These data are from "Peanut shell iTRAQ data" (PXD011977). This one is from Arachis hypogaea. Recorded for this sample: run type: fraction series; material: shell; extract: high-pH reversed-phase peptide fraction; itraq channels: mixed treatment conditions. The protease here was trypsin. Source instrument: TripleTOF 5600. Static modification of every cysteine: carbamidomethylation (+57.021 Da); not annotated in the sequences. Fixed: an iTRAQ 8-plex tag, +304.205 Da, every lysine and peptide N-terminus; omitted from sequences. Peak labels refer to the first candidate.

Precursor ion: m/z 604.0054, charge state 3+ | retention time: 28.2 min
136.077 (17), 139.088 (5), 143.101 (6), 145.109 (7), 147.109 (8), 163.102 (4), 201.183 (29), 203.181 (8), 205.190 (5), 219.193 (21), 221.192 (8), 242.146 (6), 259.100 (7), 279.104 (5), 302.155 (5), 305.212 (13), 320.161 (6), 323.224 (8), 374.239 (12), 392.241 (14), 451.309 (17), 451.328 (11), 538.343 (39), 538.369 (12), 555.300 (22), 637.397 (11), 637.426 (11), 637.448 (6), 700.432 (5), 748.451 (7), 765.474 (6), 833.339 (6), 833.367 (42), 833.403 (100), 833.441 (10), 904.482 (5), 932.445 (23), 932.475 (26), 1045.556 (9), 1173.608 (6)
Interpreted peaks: 136.077 (immonium Y), 305.212 (tag ion), 374.239 (y(4)-H2O 2+), 392.241 (b(1)), 538.343 (y(2)), 555.300 (b(2)), 637.426 (y(3)), 748.451 (y(4)-NH3), 765.474 (y(4)), 833.403 (b(4)), 932.475 (b(5)), 1045.556 (b(6)), 1173.608 (b(7))
Leading candidate: SYYDVLQVSK, near certain, 99%
Elemental formula: C69[13C]14H132N18[15N]2O24 | Monoisotopic mass: 1809.0134 Da | Error: -10.5 ppm | Matched intensity: 49% | Bonds covered: 7 of 9 | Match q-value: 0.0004 | Observed mass: 1808.994 Da | Residues the ladder does not order: Y3-D4, S9-K10